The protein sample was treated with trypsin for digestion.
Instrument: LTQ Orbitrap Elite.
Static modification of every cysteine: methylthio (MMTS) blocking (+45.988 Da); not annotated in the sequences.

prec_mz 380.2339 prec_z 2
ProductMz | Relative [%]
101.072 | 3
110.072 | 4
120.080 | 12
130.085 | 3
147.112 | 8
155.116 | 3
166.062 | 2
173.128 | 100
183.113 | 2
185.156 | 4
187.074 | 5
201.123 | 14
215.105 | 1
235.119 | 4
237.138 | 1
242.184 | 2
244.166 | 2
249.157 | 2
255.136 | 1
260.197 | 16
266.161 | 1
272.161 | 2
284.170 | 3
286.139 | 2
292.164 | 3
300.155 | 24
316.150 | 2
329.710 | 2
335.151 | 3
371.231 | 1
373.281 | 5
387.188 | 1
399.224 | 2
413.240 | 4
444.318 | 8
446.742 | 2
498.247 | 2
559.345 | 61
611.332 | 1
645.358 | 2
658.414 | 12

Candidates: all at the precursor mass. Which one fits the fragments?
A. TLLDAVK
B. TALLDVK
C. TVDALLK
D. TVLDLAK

Candidate C, TVDALLK. b and y ions with a match: 3 for A, 3 for B, 10 for C and 5 for D.

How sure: firm
Identified fragments: y(1)-NH3 at 130.085 | y(1) at 147.112 | a(2) at 173.128 | b(2)-H2O at 183.113 | b(2) at 201.123 | y(2) at 260.197 | int. VDA at 286.139 | int. DAL at 300.155 | b(3) at 316.150 | y(6)^2+ at 329.710 | parent-H2O^2+ at 371.231 | y(3) at 373.281 | b(4) at 387.188 | int. VDAL at 399.224 | int. DALL at 413.240 | y(4) at 444.318 | y(5) at 559.345 | y(6) at 658.414